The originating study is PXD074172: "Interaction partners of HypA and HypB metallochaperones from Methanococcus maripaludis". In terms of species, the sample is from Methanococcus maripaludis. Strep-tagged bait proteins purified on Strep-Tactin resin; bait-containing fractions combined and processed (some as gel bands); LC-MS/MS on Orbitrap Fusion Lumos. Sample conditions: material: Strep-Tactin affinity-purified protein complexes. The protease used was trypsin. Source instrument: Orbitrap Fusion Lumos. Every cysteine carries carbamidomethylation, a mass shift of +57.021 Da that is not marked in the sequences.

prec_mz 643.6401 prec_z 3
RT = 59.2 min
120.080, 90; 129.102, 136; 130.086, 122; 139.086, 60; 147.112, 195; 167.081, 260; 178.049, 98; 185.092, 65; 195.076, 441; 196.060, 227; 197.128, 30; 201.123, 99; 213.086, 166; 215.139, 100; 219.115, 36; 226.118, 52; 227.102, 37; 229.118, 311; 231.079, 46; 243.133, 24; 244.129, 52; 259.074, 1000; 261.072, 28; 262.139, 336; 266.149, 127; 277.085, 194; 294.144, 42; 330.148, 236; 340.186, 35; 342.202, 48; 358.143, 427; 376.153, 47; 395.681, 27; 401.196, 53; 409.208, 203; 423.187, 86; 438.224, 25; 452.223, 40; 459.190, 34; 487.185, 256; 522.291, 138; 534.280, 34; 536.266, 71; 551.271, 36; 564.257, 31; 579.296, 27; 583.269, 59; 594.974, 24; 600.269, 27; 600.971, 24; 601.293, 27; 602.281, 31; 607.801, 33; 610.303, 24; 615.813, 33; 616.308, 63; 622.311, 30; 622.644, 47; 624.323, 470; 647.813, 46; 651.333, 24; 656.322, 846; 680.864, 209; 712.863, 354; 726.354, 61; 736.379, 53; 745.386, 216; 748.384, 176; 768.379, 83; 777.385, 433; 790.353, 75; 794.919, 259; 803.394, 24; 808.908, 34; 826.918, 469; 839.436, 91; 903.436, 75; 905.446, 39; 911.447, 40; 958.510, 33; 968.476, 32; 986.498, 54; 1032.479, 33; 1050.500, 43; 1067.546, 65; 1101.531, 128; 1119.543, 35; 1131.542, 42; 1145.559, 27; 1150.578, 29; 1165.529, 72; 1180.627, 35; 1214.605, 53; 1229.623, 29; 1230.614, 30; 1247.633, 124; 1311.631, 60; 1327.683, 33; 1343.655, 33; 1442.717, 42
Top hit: EM[Oxidation]VELPM[Oxidation]RYPELFDK
Estimated confidence: 99%
PTMs: oxidation on M2 and oxidation on M7
Explained intensity: 70%
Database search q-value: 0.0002
Neutral mass: 1927.898 Da
Residues the ladder does not order: E1-M2
Fragment assignments: 259.074 -> b2-H2O | 656.322 -> y10 2+ | 624.323 -> y10-CH4SO 2+ | 826.918 -> y13 2+ | 777.385 -> y12 2+ | 358.143 -> b3-H2O | 712.863 -> y11 2+ | 262.139 -> y2 | 229.118 -> VE internal | 794.919 -> y13-CH4SO 2+ | 487.185 -> b4-H2O | 745.386 -> y12-CH4SO 2+ | 680.864 -> y11-CH4SO 2+ | 409.208 -> y3 | 147.112 -> y1 | 277.085 -> b2 | 748.384 -> y6 | 213.086 -> b2-CH4SO | 522.291 -> y4 | 129.102 -> y1-H2O | 1247.633 -> y10-CH4SO | 130.086 -> y1-NH3 | 215.139 -> EL-CO internal | 201.123 -> VE-CO internal | 120.080 -> F immonium | 768.379 -> y12-H2O 2+ | 790.353 -> PM[Oxidation]RYPE internal | 1067.546 -> y8 | 1311.631 -> y10 | 401.196 -> PM[Oxidation]R internal | 244.129 -> y2-H2O | 342.202 -> VEL internal | 376.153 -> b3 | 622.644 -> prec-CH4SO 3+ isotope | 647.813 -> y10-NH3 2+ | 911.447 -> y7 | 227.102 -> PE internal | 340.186 -> ELP internal | 534.280 -> y8 2+ | 607.801 -> y9 2+ | 564.257 -> PM[Oxidation]RY internal | 602.281 -> PELFD internal | 622.311 -> prec-CH4SO 3+ | 1150.578 -> y9-CH4SO | 600.269 -> b5-H2O | 651.333 -> y5 | 243.133 -> EL internal